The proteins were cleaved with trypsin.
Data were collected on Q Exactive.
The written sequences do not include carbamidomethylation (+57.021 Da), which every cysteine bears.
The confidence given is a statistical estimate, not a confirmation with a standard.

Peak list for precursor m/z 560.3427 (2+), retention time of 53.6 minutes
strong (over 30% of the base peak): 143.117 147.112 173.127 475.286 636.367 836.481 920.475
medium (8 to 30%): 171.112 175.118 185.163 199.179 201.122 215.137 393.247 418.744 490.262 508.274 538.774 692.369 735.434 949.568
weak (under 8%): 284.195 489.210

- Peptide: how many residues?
  Number of residues: 10.

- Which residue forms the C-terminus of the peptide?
  Residue: lysine (K).

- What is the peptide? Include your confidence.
  GLITVKDFVK
Certainty: 0.99

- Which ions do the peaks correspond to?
  143.117 -> a2, 147.112 -> y1, 171.112 -> b2, 173.127 -> int TV-CO, 201.122 -> int TV, 215.137 -> int IT, 284.195 -> b3, 393.247 -> y3, 418.744 -> y7(2+), 475.286 -> y8(2+), 490.262 -> y4-H2O, 508.274 -> y4, 636.367 -> y5, 735.434 -> y6, 836.481 -> y7, 949.568 -> y8